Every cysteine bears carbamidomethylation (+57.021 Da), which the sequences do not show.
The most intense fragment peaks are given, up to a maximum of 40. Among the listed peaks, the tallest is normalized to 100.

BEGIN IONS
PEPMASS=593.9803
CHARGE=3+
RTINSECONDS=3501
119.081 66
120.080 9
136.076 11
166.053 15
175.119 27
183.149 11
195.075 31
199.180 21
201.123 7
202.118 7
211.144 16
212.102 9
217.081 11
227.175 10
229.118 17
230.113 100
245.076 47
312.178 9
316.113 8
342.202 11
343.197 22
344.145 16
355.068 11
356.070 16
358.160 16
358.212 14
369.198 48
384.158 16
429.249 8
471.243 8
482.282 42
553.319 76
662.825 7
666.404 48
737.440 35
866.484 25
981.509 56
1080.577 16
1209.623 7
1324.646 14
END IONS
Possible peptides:
- TQLLDEVDEALALGHR (99%)
Mass error: +1.6 ppm | Backbone bonds with an ion: 14 of 15 | Precursor neutral mass: 1778.919 Da | Specificity: one end was not made by the enzyme | Order not shown by the fragments: T1-Q2
Annotation:
y1: 175.119
internal LL-CO: 199.180
internal LD-CO: 201.123
a2: 202.118
b2-H2O: 212.102
internal DE-CO: 217.081
internal LL: 227.175
internal LD: 229.118
b2: 230.113
internal DE: 245.076
y2: 312.178
internal DEA: 316.113
internal LLD: 342.202
b3: 343.197
internal DEV: 344.145
internal LDE: 358.160
y3: 369.198
internal LLDE: 471.243
y4: 482.282
y5: 553.319
y12^2: 662.825
y6: 666.404
y7: 737.440
y8: 866.484
y9: 981.509
y10: 1080.577
y11: 1209.623
y12: 1324.646

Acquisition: Proteins were cut into peptides with trypsin. Peptides were fragmented with HCD and the spectra were recorded on Q Exactive.